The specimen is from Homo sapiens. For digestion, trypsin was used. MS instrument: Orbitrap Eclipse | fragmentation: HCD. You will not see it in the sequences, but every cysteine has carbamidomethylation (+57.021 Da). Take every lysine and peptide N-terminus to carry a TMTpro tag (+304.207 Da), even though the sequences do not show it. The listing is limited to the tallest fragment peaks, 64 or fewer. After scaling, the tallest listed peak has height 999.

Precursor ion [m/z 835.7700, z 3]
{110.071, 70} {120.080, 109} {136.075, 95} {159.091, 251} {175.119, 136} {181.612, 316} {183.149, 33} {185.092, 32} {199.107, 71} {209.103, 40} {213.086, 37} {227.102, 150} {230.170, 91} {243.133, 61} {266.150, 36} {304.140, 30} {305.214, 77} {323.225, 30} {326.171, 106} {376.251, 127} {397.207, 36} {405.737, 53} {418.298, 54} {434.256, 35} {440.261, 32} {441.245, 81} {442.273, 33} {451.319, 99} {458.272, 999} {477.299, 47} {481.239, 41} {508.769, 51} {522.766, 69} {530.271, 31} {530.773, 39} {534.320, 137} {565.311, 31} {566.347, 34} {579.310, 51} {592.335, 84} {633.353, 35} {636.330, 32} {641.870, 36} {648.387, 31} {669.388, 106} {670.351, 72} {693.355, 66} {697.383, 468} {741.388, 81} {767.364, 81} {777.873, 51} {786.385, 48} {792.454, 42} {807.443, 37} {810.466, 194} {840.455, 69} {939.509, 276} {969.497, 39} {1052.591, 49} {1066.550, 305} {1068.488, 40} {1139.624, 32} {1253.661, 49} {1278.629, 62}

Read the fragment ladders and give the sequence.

At charge 3+, a precursor m/z of 835.7700 gives a neutral mass of 2504.288 Da.

y ions in order from the C-terminus, measured from water plus a proton (19.018):
y1 175.119: +156.101 = R
y 458.272: +283.153 = a gap, not read here
y 670.351: +212.079 = a gap that may be D + P (this step gives no order)
y 741.388: +71.037 = A
y 840.455: +99.067 = V
y 969.497: +129.042 = E
y 1066.550: +97.053 = P
Whole peptide (MH+) minus the last y ion: 1438.75 = a gap, not read here

b series (read from the N-terminus; start 1.007, a proton):
b1 376.251: +375.244 = A with the terminal +304.21
b2 477.299: +101.048 = T
b3 534.320: +57.021 = G
b4 697.383: +163.063 = Y
b5 810.466: +113.083 = L/I
b6 939.509: +129.043 = E
b7 1052.591: +113.082 = L/I
b8 1139.624: +87.033 = S
b9 1253.661: +114.037 = N

Joining the ladders at b 1253.661 and y 1066.550: 186.09 = W

These singly charged ions give only part of the sequence: ATGYLELSNWPEVA<gap 212.079><gap 283.153>R. L stands for leucine or isoleucine, which have the same mass.

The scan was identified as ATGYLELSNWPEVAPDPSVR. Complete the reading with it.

212.079: PD, 212.080 by calculation
283.153: PSV, 283.153 by calculation
Peptide mass: 2504.287 Da (calculated).

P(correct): 0.99
Peak identities:
458.272,y4
697.383,b4
1066.550,y10
939.509,b6
159.091,immonium W
810.466,b5
227.102,PE internal
534.320,b3
175.119,y1
376.251,b1
326.171,PEV internal
669.388,a4
136.075,immonium Y
441.245,y4-NH3
741.388,y7
305.214,tag ion
670.351,y6
199.107,PE-CO internal
840.455,y8
243.133,LE internal
1052.591,b7
1253.661,b9
477.299,b2
792.454,b5-H2O
969.497,y9
213.086,PD internal
397.207,PEVA internal
185.092,PS internal
440.261,y4-H2O
1139.624,b8